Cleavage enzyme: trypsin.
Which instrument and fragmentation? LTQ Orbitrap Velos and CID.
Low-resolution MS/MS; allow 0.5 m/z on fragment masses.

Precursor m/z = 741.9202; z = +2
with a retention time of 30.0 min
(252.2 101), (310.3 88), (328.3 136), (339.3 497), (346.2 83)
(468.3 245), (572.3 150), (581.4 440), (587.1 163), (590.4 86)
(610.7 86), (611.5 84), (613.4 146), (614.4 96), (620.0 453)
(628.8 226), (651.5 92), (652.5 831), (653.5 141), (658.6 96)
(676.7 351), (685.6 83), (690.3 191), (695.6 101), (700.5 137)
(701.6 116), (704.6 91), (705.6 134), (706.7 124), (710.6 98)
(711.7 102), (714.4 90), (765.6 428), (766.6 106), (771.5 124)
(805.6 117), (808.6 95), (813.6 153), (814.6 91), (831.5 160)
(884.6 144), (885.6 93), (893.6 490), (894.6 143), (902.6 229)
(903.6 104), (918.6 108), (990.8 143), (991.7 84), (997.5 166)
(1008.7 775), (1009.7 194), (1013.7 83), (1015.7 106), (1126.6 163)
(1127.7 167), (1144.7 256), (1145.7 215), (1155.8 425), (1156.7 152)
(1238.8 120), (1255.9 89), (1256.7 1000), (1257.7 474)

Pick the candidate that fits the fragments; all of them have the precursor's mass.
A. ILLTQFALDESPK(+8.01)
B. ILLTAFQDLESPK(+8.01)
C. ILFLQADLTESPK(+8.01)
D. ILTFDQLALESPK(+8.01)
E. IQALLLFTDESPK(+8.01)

Option: D; peptide: ILTFDQLALESPK(+8.01).

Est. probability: 0.99
Interpreted peaks:
y(2)	252.2
y(3)	339.3
y(4)	468.3
y(5)	581.4
y(6)	652.5
y(7)	765.6
y(8)	893.6
y(9)	1008.7
y(10)	1155.8
y(11)	1256.7
y(12)++	685.6
b(3)	328.3
b(5)	590.4
b(7)	831.5
b(8)	902.6
b(9)	1015.7
b(10)	1144.7
b(3)-H2O	310.3
b(5)-H2O	572.3
b(6)-H2O	700.5
b(7)-H2O	813.6
b(8)-H2O	884.6
b(10)-NH3	1127.7
y(6) isotope	653.5
y(7) isotope	766.6
b(7)-H2O isotope	814.6
y(8) isotope	894.6
b(8) isotope	903.6
y(9) isotope	1009.7
b(10) isotope	1145.7
y(10) isotope	1156.7
y(11) isotope	1257.7